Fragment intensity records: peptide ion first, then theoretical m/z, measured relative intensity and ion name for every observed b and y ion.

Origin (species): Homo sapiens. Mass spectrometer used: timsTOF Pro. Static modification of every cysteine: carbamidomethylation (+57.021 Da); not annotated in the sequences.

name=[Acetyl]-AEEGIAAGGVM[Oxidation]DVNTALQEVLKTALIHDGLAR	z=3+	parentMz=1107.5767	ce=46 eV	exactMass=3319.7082
# mass	Int.	label
372.14	54	b3+
416.26	100	y4+
429.16	40	b4+
533.80	97	y10++
542.25	35	b5+
613.28	50	b6+
668.35	20	y6+
684.32	38	b7+
741.34	49	b8+
768.45	33	y14++
781.43	43	y7+
798.36	53	b9+
1139.13	74	y21++
1212.65	86	y22++
1290.69	60	y24++
1319.21	44	y25++
1354.72	59	y26++
1390.24	60	y27++

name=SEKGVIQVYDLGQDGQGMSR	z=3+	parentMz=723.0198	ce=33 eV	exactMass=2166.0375
# mass	Int.	label
371.71	93	b7++
393.19	9	y3+
402.20	44	b4+
439.69	76	y8++
450.21	93	y4+
501.27	48	b5+
560.29	60	b10++
578.27	18	y5+
582.26	100	y11++
614.35	44	b6+
635.29	41	y6+
663.79	69	y12++
742.41	62	b7+
750.32	78	y7+
841.48	21	b8+
878.38	29	y8+
935.40	85	y9+
1004.54	50	b9+
1048.48	55	y10+
1119.57	73	b10+
1163.51	8	y11+
1289.67	37	b12+
1326.57	28	y12+

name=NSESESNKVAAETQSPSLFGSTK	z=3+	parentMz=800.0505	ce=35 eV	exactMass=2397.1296
# mass	Int.	label
335.19	76	y3+
392.21	34	y4+
418.73	49	y8++
438.69	74	b8++
523.74	78	b10++
539.28	36	y5+
559.26	51	b11++
623.78	61	b12++
674.30	82	b13++
738.33	100	b14++
748.27	26	b7+
761.89	70	y15++
781.85	68	b15++
836.45	88	y8+
876.37	65	b8+
923.48	77	y9+
975.44	43	b9+
991.00	18	y19++
1003.97	61	b19++
1034.51	43	y20++
1046.47	55	b10+
1051.54	30	y10+
1099.03	58	y21++
1117.51	32	b11+
1152.59	29	y11+
1281.63	40	y12+
1475.66	41	b14+

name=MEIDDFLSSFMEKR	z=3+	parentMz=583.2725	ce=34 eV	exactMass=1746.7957
# mass	Int.	label
303.21	79	y2+
499.26	60	y8++
563.30	45	y4+
572.79	100	y9++
604.23	61	b5+
687.82	84	y11++
710.37	58	y5+
797.40	42	y6+
808.88	73	y13++
884.43	92	y7+
997.51	25	y8+
1144.58	48	y9+
1374.64	12	y11+

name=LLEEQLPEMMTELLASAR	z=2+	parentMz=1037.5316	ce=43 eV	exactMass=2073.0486
# mass	Int.	label
333.19	49	y3+
356.22	53	b3+
485.26	92	b4+
517.31	55	y5+
613.32	23	b5+
726.40	100	b6+
991.52	54	y9+
1251.61	39	y11+
1348.66	34	y12+

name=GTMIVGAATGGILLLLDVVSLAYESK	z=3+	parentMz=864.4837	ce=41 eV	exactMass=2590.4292
# mass	Int.	label
403.20	93	b4+
498.27	54	y9++
597.29	61	y5+
612.33	64	y11++
630.33	52	b7+
701.37	68	b8+
710.37	100	y6+
797.40	57	y7+
896.47	63	y8+
995.54	67	y9+
1029.54	53	b12+
1110.57	38	y10+
1142.62	30	b13+